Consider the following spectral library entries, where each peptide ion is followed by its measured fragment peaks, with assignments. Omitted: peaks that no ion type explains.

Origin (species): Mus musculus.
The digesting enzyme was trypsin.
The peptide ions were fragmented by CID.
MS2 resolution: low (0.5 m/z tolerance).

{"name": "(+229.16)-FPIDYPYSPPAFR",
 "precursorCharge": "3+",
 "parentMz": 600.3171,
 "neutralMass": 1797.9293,
 "masses": [433.11,458.68,467.75,481.74,490.16,549.16,563.25,587.07,588.24,594.15,674.14,675.19,702.21,703.17,837.23,838.22,865.25,866.29,934.28,935.33],
 "heights": [12,13,100,51,4,21,33,47,13,26,28,4,23,6,19,4,81,30,15,4],
 "ion": ["b5(2+)","y8-H2O(2+)","y8(2+)","b6(2+)","y4","y9(2+)","b7(2+)","y5","y5 isotope","precursor-H2O(3+)","y6","y6 isotope","b4","b4 isotope","y7","y7 isotope","b5","b5 isotope","y8","y8 isotope"]}
Match confidence: confident, 99%

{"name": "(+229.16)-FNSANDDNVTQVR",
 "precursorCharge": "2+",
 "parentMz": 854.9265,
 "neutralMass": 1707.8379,
 "masses": [349.15,377.17,486.03,491.15,503.26,550.12,578.07,602.32,649.17,699.14,716.21,717.15,763.22,813.14,831.17,846.13,878.10,879.03,946.13,976.17,993.38,1060.16,1107.27,1131.43,1206.29,1207.40,1218.22,1219.11,1307.35,1315.22,1332.37,1333.41,1435.34,1534.41,1535.45],
 "heights": [3,8,2,8,6,4,7,2,10,4,76,10,7,2,53,100,48,8,5,3,81,7,8,9,13,3,9,5,5,3,17,5,5,11,4],
 "ion": ["a1","b1","y4-NH3","b2","y4","a3","b3","y5","b4","y6-NH3","y6","y6 isotope","b5","y7-H2O","y7","precursor-H2O(2+)","b6","b6 isotope","y8","b7-NH3","b7","y9","b8","y10","b9","b9 isotope","y11","y11 isotope","b10","y12-NH3","y12","y12 isotope","b11","b12","b12 isotope"]}
Match confidence: confident, 99%

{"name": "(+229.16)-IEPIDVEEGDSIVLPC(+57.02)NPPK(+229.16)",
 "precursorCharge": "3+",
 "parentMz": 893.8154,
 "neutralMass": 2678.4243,
 "masses": [376.20,377.16,471.40,570.19,571.22,577.32,684.26,698.29,764.26,813.81,870.38,941.15,1054.54,1055.70,1143.65,1154.57],
 "heights": [8,2,23,23,11,4,4,4,18,100,85,44,16,41,2,13],
 "ion": ["y1","y1 isotope","y6(2+)","y3","y3 isotope","y8(2+)","y4","b11-H2O(2+)","b12(2+)","b13(2+)","b14(2+)","y6","y7","b17(2+)","b19-H2O(2+)","b8"]}
Match confidence: confident, 99%

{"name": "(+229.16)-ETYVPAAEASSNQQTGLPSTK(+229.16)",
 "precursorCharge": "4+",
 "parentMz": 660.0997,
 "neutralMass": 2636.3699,
 "masses": [331.26,376.22,377.14,477.35,545.98,564.14,581.36,605.17,616.09,624.67,695.37,722.17,723.07,738.99,910.36,923.78,932.53,933.45,988.93],
 "heights": [100,19,7,15,31,13,46,18,36,49,25,28,13,18,15,47,25,6,36],
 "ion": ["a1","y1","y1 isotope","y2","b8(2+)","y3","b9(2+)","b3-H2O","b10-H2O(2+)","b10(2+)","y11(2+)","b4","b4 isotope","y12(2+)","y16(2+)","b16-H2O(2+)","y7","y7 isotope","b17(2+)"]}
Match confidence: confident, 99%

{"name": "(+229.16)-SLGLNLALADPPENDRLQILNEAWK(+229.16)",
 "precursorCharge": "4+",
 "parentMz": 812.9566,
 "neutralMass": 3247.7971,
 "masses": [376.23,414.35,449.84,506.43,541.88,562.16,563.16,633.19,634.16,684.79,714.23,762.13,827.20,876.13,877.00,898.20,977.83,989.34,1010.17,1026.43,1074.39,1084.28,1119.72,1130.53,1187.02,1197.38,1198.39],
 "heights": [27,16,36,48,42,48,17,22,7,100,11,7,7,12,8,13,8,5,6,65,10,66,16,14,24,23,16],
 "ion": ["y1","b6(2+)","b7(2+)","b8(2+)","b9(2+)","y2","y2 isotope","y3","y3 isotope","y15(3+)","b5","y4","b6","y5","y5 isotope","b7","y14(2+)","y6","b17(2+)","y15(2+)","b18(2+)","y16(2+)","y17(2+)","b19(2+)","b20(2+)","b10","b10 isotope"]}
Match confidence: confident, 99%

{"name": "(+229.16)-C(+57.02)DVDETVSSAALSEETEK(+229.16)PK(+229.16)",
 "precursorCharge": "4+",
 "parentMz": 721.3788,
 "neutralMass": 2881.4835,
 "masses": [415.88,473.30,474.20,480.39,595.33,660.04,682.89,703.40,739.52,782.95,795.54,911.97,962.43,1027.06],
 "heights": [11,100,15,8,6,15,21,22,18,15,15,9,9,8],
 "ion": ["y3(2+)","y2","y2 isotope","y4(2+)","y6(2+)","y7(2+)","b11(2+)","y8(2+)","b12(2+)","b13(2+)","y10(2+)","b15(2+)","b16(2+)","b17(2+)"]}
Match confidence: confident, 99%